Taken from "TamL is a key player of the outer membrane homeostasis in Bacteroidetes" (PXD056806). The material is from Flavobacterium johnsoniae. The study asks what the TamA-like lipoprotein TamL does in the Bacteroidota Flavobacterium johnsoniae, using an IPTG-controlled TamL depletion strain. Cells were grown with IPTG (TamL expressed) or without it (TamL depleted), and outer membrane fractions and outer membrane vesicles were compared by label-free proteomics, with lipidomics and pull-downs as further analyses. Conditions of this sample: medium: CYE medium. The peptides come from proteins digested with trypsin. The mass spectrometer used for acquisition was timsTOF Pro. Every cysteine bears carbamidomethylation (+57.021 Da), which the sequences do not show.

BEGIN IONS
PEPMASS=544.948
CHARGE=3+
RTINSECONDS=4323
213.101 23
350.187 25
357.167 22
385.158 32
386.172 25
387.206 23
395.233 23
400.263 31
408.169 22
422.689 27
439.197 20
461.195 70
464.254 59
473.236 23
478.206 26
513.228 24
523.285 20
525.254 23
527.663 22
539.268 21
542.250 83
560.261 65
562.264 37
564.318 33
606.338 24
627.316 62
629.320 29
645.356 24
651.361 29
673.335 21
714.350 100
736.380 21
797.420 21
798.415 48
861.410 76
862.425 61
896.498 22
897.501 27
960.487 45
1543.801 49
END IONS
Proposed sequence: ASSSQVLVFSYIGM[+15.9949]K
Confidence: 99%
Formula: C73H117N17O23S; Share of listed intensity explained: 45%; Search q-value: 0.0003; Neutral mass: 1631.822 Da; Order not shown by the fragments: A1-Q5, I12-K15
Peak labels:
  461.195 b5
  464.254 y4
  539.268 parent-NH3^3+
  542.250 b6-H2O
  560.261 b6
  627.316 y5
  714.350 y6
  797.420 y7-CH4SO
  861.410 y7
  960.487 y8
  1543.801 y14-H2O